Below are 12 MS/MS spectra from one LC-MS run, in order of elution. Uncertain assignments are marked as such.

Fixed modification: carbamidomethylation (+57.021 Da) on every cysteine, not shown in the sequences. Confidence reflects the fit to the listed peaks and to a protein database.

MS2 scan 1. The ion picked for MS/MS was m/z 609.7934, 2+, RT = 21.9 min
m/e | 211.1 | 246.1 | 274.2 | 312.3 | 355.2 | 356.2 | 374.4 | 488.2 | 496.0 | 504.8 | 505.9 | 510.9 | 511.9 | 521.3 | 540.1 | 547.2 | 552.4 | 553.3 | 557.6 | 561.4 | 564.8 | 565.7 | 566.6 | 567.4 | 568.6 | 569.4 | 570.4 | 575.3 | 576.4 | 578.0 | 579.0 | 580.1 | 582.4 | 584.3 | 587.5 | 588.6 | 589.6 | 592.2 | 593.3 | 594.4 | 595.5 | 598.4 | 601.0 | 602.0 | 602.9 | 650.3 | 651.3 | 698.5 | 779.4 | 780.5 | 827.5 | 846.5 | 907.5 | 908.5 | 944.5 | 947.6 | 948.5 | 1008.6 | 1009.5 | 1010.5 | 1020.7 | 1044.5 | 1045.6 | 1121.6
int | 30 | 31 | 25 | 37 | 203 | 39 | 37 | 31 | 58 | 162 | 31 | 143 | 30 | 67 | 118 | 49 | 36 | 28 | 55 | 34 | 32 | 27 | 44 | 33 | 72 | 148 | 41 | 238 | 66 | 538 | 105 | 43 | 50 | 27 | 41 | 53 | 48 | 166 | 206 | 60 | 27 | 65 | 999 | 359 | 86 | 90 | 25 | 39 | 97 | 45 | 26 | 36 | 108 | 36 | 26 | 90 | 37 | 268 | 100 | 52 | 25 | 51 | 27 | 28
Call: PLTQEEM(ox)AQR (confident)
Interpreted peaks: 374.4 y3, 521.3 y4, 650.3 y5, 779.4 y6, 907.5 y7, 1008.6 y8, 504.8 y8^2, 1121.6 y9, 561.4 y9^2, 211.1 b2, 312.3 b3, 569.4 b5, 698.5 b6, 1044.5 b9, 601.0 p-H2O^2, 570.4 b5 13C, 651.3 y5 13C, 780.5 y6 13C, 908.5 y7 13C, 1009.5 y8 13C, 1045.6 b9 13C

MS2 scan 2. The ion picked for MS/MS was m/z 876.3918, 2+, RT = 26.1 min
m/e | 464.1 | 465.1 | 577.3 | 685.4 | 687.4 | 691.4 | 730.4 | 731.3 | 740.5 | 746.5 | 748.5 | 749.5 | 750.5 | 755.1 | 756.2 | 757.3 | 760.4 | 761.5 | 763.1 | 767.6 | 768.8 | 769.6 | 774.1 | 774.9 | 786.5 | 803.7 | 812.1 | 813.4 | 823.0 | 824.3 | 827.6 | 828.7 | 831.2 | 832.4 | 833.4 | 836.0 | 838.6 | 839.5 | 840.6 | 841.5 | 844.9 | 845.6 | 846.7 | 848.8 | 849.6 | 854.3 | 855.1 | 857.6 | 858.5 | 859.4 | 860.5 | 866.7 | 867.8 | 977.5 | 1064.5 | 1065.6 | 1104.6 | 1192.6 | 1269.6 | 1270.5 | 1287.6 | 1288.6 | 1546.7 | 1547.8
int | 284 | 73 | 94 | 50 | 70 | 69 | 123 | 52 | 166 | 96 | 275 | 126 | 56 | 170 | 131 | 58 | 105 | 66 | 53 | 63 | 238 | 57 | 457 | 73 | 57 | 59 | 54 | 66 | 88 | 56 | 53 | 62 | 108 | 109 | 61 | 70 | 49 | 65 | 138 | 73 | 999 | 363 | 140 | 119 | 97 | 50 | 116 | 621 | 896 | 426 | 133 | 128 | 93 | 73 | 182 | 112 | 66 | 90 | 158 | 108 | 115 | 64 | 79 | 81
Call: EINSDQSTQGNISSDR picked at isotope +1 (probable)
Interpreted peaks: 464.1 y4, 577.3 y5, 691.4 y6, 748.5 y7, 977.5 y9, 1064.5 y10, 1192.6 y11, 755.1 y14^2, 687.4 b6, 774.1 b7, 1287.6 b12, 730.4 y7-H2O, 1269.6 b12-H2O, 866.7 p-H2O^2, 465.1 y4 13C, 749.5 y7 13C, 774.9 b7 13C, 1065.6 y10 13C, 1288.6 b12 13C

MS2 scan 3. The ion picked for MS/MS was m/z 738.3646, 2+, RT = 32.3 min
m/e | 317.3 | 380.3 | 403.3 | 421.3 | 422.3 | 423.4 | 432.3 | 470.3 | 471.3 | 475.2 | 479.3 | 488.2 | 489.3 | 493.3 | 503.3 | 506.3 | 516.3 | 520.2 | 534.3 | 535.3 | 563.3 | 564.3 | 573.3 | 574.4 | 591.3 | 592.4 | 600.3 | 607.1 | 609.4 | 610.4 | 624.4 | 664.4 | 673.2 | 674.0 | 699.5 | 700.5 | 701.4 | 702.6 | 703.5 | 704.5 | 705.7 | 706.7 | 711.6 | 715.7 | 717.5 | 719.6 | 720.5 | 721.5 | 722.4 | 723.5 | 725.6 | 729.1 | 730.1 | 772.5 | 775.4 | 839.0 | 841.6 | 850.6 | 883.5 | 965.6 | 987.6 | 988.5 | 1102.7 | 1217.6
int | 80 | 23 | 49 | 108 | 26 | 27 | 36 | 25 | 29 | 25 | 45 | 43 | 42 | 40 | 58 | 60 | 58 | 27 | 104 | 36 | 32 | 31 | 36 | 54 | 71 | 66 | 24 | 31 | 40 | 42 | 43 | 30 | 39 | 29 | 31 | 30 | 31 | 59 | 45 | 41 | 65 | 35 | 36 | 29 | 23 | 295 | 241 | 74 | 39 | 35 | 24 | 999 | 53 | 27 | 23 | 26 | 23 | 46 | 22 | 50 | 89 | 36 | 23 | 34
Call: EKDDHFESVQLK picked at isotope +1 (confident)
Interpreted peaks: 574.4 y5, 850.6 y7, 987.6 y8, 1217.6 y10, 488.2 b4, 471.3 b4-NH3, 883.5 b7-H2O, 729.1 p-H2O^2

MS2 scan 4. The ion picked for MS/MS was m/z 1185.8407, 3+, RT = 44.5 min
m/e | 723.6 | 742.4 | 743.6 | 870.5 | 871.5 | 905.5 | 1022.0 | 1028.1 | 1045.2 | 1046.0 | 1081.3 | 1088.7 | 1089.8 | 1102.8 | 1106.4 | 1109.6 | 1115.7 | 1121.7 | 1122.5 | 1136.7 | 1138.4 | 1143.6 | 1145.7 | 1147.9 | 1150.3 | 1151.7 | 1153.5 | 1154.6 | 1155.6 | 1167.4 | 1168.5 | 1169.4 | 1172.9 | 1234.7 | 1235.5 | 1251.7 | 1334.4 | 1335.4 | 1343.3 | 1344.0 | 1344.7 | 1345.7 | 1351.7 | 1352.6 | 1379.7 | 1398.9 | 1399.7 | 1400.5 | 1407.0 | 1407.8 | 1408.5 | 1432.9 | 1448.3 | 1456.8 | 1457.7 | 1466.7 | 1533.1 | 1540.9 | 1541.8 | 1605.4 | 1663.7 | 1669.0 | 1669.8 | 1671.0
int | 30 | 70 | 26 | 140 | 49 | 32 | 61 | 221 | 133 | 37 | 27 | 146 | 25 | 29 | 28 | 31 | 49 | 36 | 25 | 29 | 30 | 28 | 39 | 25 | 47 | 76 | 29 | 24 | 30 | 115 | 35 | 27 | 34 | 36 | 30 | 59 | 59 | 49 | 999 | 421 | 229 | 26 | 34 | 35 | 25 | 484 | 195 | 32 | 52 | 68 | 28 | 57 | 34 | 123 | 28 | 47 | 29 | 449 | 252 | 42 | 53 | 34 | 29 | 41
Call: VMDEPAVQPSEPVSPSCDYDTETDEAKEDDAK picked at isotope +1 (probable)
Interpreted peaks: 905.5 y8, 1088.7 y19^2, 1343.3 y24^2, 1456.8 y26^2, 1540.9 y28^2, 1605.4 y29^2, 742.4 b7, 870.5 b8, 1379.7 b13, 1045.2 y18^2 or b19^2, 743.6 b7 13C, 871.5 b8 13C

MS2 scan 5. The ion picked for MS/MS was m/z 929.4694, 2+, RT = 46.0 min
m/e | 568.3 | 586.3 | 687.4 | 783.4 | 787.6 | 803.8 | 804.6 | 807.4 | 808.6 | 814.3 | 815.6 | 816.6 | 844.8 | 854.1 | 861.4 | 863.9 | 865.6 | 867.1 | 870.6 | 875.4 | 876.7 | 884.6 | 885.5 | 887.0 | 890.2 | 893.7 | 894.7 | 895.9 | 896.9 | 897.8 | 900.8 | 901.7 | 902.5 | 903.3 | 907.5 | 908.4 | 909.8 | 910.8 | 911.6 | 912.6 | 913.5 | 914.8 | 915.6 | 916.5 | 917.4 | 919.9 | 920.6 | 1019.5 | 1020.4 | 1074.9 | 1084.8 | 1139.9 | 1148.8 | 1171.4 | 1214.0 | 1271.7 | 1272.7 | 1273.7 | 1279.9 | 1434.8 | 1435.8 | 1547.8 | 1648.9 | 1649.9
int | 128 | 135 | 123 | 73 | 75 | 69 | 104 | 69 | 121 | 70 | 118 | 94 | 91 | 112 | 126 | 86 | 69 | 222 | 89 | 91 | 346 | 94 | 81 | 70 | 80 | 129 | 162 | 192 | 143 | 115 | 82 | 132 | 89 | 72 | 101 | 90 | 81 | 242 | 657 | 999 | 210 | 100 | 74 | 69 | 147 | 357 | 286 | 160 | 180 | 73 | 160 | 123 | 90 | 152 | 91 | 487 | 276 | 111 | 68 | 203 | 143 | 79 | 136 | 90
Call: HATIYPTEEELQAVQK picked at isotope +1 (unlikely) / HATIYPTEEELQAVQ(deam)K (unlikely) / HATIYPTEEELQ(deam)AVQK (unlikely)
Interpreted peaks, taking the likeliest candidate: 815.6 y7, 1271.7 y11, 1434.8 y12, 1547.8 y13, 1648.9 y14, 586.3 b5, 919.9 p-H2O^2, 1272.7 y11 13C, 1435.8 y12 13C, 1649.9 y14 13C

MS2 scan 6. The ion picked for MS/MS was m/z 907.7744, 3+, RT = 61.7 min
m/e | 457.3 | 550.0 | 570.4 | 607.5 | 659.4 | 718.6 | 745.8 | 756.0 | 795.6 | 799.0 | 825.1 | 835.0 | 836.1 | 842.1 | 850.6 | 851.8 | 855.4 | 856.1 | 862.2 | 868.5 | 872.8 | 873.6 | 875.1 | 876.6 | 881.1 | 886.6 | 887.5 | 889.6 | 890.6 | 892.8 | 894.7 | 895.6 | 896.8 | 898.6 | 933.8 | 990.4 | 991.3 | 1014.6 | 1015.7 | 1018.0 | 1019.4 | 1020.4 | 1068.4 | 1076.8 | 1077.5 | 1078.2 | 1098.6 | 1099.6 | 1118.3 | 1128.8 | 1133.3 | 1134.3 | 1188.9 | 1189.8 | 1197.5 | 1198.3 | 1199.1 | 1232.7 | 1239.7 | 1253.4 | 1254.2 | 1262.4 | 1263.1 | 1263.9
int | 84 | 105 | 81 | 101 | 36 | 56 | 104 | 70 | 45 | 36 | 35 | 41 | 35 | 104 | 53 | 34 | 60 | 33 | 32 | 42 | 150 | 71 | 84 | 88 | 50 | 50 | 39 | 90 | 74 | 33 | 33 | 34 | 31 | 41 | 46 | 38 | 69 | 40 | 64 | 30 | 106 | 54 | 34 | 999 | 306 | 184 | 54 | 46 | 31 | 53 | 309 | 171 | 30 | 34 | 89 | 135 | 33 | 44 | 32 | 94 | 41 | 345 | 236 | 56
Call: VVEEIN(deam)GNNYVYIDPTQLPYDHK (unlikely) / VVEEINGNN(deam)YVYIDPTQLPYDHK (unlikely) / VVEEINGNNYVYIDPTQ(deam)LPYDHK (unlikely) / VVEEINGN(deam)NYVYIDPTQLPYDHK (unlikely)
Interpreted peaks, taking the likeliest candidate: 659.4 y5, 1098.6 y9, 550.0 y9^2, 607.5 y10^2, 876.6 y14^2, 1019.4 y17^2, 1076.8 y18^2, 1133.3 y19^2, 1197.5 y20^2, 1262.4 y21^2, 842.1 y21^3, 875.1 y22^3, 457.3 b4, 570.4 b5, 1232.7 b11, 1253.4 y21-H2O^2, 745.8 y12^2 or b13-H2O^2, 1099.6 y9 13C

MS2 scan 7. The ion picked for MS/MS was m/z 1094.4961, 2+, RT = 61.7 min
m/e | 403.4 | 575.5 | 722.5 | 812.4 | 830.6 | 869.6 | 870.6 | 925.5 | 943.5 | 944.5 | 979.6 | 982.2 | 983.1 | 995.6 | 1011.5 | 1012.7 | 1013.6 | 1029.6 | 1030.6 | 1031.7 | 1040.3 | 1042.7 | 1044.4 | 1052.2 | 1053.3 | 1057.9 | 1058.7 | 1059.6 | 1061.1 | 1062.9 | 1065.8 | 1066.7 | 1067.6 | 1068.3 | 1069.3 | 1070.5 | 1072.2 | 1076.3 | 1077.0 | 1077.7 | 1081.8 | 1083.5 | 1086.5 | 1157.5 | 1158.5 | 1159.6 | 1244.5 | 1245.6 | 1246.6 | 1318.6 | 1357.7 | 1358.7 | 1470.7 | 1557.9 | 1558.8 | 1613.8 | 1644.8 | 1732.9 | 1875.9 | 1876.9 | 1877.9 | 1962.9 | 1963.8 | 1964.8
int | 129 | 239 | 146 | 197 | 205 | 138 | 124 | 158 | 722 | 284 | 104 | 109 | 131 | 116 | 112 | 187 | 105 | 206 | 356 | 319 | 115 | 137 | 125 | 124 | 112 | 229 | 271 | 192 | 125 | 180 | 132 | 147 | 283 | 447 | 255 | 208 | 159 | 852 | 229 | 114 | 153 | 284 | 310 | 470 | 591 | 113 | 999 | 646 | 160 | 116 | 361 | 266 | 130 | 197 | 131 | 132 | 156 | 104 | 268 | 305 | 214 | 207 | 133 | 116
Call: SHSGSSSSLLSAGCFFGDEVR picked at isotope +1 (confident)
Interpreted peaks: 403.4 y3, 575.5 y5, 722.5 y6, 1029.6 y8, 1086.5 y9, 1157.5 y10, 1244.5 y11, 1357.7 y12, 1470.7 y13, 1557.9 y14, 1644.8 y15, 1875.9 y18, 1962.9 y19, 982.2 y19^2, 943.5 b10, 1030.6 b11, 1158.5 b13, 1318.6 b14, 1011.5 y8-H2O, 812.4 b9-H2O, 925.5 b10-H2O, 1083.5 b12-H2O, 944.5 b10 13C, 1159.6 b13 13C, 1245.6 y11 13C, 1358.7 y12 13C, 1558.8 y14 13C, 1876.9 y18 13C, 1963.8 y19 13C

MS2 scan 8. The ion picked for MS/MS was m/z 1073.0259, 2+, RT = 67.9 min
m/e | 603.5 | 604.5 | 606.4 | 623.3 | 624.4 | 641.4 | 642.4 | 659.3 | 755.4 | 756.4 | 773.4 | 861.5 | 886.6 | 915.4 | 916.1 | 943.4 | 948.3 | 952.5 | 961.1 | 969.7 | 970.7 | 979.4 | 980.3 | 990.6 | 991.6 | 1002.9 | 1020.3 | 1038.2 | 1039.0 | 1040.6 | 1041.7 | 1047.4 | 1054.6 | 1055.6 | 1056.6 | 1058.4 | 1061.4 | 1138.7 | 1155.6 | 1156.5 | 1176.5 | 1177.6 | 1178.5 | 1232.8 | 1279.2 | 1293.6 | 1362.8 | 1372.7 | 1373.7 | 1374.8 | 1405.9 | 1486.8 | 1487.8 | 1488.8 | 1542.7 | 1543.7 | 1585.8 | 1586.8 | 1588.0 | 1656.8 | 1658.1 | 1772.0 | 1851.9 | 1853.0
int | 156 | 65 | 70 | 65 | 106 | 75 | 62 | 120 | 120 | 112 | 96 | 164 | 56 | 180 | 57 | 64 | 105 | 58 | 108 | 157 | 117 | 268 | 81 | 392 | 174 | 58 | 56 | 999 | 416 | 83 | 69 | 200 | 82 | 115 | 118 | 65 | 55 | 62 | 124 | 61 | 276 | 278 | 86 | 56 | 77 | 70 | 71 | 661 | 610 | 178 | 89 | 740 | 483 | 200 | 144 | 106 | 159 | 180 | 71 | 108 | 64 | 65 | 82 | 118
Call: TSQGN(deam)AVNPVWEEEPIVFK (probable) / TSQ(deam)GNAVNPVWEEEPIVFK (unlikely)
Interpreted peaks, taking the likeliest candidate: 603.5 y5, 861.5 y7, 990.6 y8, 1176.5 y9, 1372.7 y11, 1486.8 y12, 1585.8 y13, 1656.8 y14, 1772.0 y15, 886.6 y15^2, 979.4 y17^2, 659.3 b7, 773.4 b8, 1155.6 b11, 1542.7 b14, 1851.9 b17, 641.4 b7-H2O, 755.4 b8-H2O, 952.5 b10-NH3, 1138.7 b11-NH3, 604.5 y5 13C, 991.6 y8 13C, 1156.5 b11 13C, 1373.7 y11 13C, 1487.8 y12 13C, 1543.7 b14 13C, 1586.8 y13 13C

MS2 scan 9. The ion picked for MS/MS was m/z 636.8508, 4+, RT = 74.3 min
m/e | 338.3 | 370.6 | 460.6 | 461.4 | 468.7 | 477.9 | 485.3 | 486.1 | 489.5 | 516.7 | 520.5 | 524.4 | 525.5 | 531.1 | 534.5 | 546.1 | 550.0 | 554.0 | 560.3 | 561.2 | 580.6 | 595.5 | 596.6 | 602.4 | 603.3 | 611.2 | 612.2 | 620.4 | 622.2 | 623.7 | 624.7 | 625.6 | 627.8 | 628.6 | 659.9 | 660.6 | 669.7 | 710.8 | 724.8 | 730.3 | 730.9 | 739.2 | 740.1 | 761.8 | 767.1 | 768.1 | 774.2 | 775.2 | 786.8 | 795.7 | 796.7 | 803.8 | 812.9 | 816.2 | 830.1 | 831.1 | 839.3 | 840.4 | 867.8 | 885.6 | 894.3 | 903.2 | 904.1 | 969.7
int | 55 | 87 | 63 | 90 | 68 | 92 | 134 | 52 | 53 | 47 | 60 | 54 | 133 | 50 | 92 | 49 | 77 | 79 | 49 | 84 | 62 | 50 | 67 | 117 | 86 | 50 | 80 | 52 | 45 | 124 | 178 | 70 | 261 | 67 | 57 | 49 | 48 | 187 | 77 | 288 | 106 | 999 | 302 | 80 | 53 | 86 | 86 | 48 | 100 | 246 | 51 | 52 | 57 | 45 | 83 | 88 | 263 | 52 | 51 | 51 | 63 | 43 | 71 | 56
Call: DKPVTVVQSIGTEVIGTLRPDYR picked at isotope +1 (likely)
Interpreted peaks: 710.8 y12^2, 739.2 y13^2, 795.7 y14^2, 839.3 y15^2, 370.6 b7^2, 477.9 b9^2, 534.5 b10^2, 830.1 y15-H2O^2

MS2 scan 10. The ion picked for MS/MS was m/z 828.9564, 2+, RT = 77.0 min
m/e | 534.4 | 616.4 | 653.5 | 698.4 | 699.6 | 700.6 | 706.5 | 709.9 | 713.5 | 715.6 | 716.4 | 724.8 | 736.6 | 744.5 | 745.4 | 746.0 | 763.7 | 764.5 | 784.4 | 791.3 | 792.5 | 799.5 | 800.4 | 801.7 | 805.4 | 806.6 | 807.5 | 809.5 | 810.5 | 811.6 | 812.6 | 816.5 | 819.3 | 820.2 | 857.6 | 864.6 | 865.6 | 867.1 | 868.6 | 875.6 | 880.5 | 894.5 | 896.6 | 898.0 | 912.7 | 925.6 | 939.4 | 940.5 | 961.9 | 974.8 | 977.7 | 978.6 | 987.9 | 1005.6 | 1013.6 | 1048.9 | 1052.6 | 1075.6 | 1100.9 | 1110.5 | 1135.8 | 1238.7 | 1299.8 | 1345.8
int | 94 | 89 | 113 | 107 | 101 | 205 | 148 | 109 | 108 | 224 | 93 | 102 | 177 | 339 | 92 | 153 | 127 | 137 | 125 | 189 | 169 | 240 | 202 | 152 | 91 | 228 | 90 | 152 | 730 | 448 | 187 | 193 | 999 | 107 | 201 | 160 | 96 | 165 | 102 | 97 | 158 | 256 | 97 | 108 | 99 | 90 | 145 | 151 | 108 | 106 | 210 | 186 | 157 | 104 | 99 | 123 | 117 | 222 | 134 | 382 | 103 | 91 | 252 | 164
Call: FWDASAITLQVLYK picked at isotope +2 (confident)
Interpreted peaks: 763.7 y6, 864.6 y7, 977.7 y8, 1048.9 y9, 1135.8 y10, 791.3 b7, 1005.6 b9, 1345.8 b12, 819.3 p-H2O^2, 865.6 y7 13C

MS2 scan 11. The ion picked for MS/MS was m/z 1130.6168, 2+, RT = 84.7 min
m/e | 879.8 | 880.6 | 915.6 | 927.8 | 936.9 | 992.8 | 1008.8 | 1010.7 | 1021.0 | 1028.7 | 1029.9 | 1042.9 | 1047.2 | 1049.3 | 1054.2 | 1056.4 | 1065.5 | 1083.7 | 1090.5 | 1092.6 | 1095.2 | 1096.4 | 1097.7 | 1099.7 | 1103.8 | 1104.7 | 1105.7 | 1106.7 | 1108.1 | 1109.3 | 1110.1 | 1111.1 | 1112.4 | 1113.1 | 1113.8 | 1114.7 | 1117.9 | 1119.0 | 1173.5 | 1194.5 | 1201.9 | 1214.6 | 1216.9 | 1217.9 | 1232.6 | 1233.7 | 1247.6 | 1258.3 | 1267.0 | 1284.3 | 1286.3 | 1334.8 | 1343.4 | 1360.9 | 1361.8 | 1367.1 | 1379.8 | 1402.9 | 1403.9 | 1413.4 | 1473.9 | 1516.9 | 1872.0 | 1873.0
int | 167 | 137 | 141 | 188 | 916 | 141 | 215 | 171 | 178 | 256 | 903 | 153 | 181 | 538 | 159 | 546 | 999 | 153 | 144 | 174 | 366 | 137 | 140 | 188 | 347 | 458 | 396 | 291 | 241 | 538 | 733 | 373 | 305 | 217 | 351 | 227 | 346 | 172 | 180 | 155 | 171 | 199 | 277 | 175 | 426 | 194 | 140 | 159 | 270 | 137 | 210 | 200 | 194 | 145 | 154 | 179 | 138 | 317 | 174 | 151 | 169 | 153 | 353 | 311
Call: EIISSASVAGLKPYVENIWAL (probable)
Interpreted peaks: 1104.7 y9, 1232.6 y10, 1402.9 y12, 1473.9 y13, 915.6 b10, 1028.7 b11, 1872.0 b18, 936.9 b18^2, 1029.9 b19^2, 1214.6 y10-H2O, 1010.7 b11-H2O, 1105.7 y9 13C, 1233.7 y10 13C, 1403.9 y12 13C, 1873.0 b18 13C

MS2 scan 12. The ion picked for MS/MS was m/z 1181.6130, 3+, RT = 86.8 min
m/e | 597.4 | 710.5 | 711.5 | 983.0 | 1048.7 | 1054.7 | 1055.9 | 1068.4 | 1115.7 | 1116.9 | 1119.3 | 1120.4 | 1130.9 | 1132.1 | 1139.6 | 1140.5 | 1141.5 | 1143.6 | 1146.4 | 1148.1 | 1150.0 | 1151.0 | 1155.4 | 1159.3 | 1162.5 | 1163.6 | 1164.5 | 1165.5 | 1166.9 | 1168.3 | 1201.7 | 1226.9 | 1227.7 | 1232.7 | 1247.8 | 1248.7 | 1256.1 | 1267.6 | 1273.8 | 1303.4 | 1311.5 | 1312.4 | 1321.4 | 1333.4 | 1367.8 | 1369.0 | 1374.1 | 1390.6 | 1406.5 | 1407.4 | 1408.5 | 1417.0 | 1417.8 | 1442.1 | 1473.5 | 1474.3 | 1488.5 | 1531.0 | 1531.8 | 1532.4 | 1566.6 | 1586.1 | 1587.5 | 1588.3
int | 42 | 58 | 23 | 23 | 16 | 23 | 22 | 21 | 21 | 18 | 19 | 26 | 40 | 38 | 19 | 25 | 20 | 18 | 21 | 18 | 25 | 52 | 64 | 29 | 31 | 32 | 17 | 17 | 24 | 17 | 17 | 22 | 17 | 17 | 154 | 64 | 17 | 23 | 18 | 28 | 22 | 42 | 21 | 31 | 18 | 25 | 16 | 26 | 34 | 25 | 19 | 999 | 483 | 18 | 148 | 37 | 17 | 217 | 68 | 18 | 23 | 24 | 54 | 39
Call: IAALLDLPIQPTTEVLGFGLCSSSSSSQHLPFR picked at isotope +1 (likely) / IAALLDLPIQPTTEVLGFGLCSSSSSSQ(deam)HLPFR (unlikely)
Interpreted peaks, taking the likeliest candidate: 1247.8 y23^2, 1417.0 y26^2, 1473.5 y27^2, 1531.0 y28^2, 1587.5 y29^2, 597.4 b6, 710.5 b7, 711.5 b7 13C

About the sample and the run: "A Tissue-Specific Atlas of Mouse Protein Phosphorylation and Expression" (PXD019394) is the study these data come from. In terms of species, the sample is from Mus musculus. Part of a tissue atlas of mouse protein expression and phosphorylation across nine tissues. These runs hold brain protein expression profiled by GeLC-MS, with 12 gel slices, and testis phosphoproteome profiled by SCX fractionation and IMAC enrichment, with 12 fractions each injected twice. Experimental condition: run type: fraction series; material: brain; extract: whole proteome, in-gel tryptic digest; fraction: 4. The proteins had been digested by trypsin. Instrument: LTQ Orbitrap, CID. Fragment m/z values are accurate only to about 0.5.